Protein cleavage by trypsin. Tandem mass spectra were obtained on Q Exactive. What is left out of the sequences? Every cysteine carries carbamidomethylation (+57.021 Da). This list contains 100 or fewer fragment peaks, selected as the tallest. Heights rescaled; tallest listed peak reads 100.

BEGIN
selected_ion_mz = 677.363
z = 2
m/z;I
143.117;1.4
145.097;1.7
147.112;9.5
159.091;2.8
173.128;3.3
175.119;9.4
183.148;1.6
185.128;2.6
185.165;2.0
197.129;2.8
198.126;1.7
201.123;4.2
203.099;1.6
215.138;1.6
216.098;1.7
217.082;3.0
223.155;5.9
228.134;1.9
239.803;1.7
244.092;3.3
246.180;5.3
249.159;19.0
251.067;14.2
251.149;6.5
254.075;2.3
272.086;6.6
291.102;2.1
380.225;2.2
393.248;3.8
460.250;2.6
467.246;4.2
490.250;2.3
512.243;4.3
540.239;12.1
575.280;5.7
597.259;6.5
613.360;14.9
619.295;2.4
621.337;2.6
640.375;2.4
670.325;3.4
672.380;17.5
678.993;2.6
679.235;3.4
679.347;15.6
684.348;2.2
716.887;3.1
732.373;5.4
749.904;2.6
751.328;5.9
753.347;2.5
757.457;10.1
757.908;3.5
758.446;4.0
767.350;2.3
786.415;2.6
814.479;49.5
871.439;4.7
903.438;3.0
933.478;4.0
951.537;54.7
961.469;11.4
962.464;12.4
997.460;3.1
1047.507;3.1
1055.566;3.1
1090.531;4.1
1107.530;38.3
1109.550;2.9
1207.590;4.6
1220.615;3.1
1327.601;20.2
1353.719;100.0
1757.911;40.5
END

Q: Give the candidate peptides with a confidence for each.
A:
1. DSSIHGPGPIFVK (99%)

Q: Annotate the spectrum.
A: 147.112 y1+ | 246.180 y2+ | 272.086 b3-H2O+ | 393.248 y3+ | 512.243 a5+ | 540.239 b5+ | 597.259 b6+ | 751.328 b8+ | 757.457 y7+ | 814.479 y8+ | 933.478 a10+ | 951.537 y9+ | 961.469 b10+ | 1090.531 b11-H2O+

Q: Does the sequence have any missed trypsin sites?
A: None were missed.

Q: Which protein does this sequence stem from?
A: Partitioning defective 3 homolog B (PARD3B, Q8TEW8), residues 401 to 413.